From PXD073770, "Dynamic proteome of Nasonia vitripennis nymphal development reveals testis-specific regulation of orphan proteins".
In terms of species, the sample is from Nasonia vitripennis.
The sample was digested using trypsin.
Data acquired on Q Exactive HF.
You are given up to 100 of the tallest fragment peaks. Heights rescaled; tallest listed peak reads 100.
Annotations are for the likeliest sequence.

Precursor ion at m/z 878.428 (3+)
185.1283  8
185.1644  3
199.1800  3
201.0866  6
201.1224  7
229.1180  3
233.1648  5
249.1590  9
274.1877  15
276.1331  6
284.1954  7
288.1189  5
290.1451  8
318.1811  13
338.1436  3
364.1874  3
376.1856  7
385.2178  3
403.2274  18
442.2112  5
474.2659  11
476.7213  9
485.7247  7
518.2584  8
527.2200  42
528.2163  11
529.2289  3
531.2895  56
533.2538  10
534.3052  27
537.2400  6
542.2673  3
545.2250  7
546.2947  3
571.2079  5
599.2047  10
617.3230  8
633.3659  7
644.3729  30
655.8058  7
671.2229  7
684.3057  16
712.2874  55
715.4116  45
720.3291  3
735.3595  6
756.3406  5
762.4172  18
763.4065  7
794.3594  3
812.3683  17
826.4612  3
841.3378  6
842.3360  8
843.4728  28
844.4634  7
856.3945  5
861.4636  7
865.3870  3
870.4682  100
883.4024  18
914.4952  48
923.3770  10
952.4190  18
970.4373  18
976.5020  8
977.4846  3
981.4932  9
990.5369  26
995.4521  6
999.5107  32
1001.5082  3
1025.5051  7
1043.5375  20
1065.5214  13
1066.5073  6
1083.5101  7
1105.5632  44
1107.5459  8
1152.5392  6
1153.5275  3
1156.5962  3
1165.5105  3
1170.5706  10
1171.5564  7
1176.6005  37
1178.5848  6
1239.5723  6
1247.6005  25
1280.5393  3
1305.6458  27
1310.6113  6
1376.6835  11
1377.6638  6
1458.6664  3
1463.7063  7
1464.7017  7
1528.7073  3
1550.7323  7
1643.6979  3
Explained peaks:
m/z 290.1451: y2 +DR
m/z 403.2274: y3 +L
m/z 474.2659: y4 +A
m/z 531.2895: y5 +G
m/z 644.3729: y6 +L
m/z 715.4116: y7 +A
m/z 843.4728: y8 +Q
m/z 990.5369: y9 +F
m/z 1105.5632: y10 +D
m/z 1176.6005: y11 +A
m/z 1305.6458: y12 +E
m/z 1376.6835: y13 +A
m/z 1463.7063: y14 +S
m/z 1550.7323: y15 +S
m/z 201.0866: b2 +EA
m/z 338.1436: b3 +H
m/z 537.2400: b5 +AQ
m/z 684.3057: b6 +F
m/z 812.3683: b7 +Q
m/z 883.4024: b8 +A
m/z 442.2112: b8++
m/z 970.4373: b9 +S
m/z 485.7247: b9++
m/z 1083.5101: b10 +L
m/z 542.2673: b10++
m/z 1170.5706: b11 +S
m/z 1528.7073: b15
m/z 995.4521: b19++
m/z 385.2178: y3-H2O
m/z 794.3594: b7-H2O
m/z 865.3870: b8-H2O
m/z 952.4190: b9-H2O
m/z 476.7213: b9-H2O++
m/z 1065.5214: b10-H2O
m/z 1066.5073: b10-NH3
m/z 533.2538: b10-H2O++
m/z 1152.5392: b11-H2O
m/z 1153.5275: b11-NH3
m/z 1239.5723: b12-H2O
m/z 1310.6113: b13-H2O
m/z 655.8058: b13-H2O++
m/z 720.3291: b14-H2O++
m/z 756.3406: b15-NH3++
m/z 185.1283: internal-AL
m/z 201.1224: internal-SL
m/z 229.1180: internal-LD
m/z 276.1331: internal-QF
m/z 288.1189: internal-SAE
m/z 1464.7017: y14 iso1
Candidate peptides: {"EAHAQFQASLSSAEADFQALGALDR": "99%"}
Mods: none; Intensity explained: 49%